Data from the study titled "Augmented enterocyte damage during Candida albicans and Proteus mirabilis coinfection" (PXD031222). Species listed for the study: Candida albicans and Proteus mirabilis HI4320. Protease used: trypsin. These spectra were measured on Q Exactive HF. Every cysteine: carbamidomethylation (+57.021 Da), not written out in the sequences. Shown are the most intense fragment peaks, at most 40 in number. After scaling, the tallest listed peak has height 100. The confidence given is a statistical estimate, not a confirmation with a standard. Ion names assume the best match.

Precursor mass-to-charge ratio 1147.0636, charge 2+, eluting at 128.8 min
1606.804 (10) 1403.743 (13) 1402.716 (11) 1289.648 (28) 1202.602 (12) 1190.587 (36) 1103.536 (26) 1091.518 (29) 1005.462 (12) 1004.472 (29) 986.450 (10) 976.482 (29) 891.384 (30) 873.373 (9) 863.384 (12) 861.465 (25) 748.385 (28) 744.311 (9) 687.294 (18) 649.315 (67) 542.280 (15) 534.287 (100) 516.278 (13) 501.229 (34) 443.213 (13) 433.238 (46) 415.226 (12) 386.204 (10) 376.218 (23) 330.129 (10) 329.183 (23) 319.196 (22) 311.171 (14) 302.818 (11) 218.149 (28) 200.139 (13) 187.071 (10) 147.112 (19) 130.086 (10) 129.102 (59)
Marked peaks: y1+ +K (147.11), y2+ +A (218.15), y3+ +T (319.20), y4+ +G (376.22), y5+ +G (433.24), y6+ +T (534.29), y7+ +D (649.32), y8+ +V (748.39), y9+ +L (861.47), y10+ +D (976.48), y11+ +D (1091.52), y12+ +V (1190.59), y13+ +V (1289.65), b2+ +KA (200.14), b3+ +E (329.18), b4+ +G (386.20), b5+ +D (501.23), b7+ +GE (687.29), b8+ +G (744.31), b9+ +F (891.38), b10+ +I (1004.47), b11+ +V (1103.54), b12+ +V (1202.60), y1-H2O+ (129.10), y1-NH3+ (130.09), y5-H2O+ (415.23), y6-H2O+ (516.28), b3-H2O+ (311.17), b9-H2O+ (873.37), b10-H2O+ (986.45), a9+ (863.38), internal EG (187.07), internal VDD (330.13), internal VDDL (443.21)
Possible identities:
* KAEGDGEGFIVVDDLVDTGGTAK (99%)
Mods: none
Precursor mass error: +0.2 ppm
Bond coverage: 20 of 22
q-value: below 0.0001
Species: Proteus mirabilis
Residues whose order the peaks leave open: K1-A2, G6-E7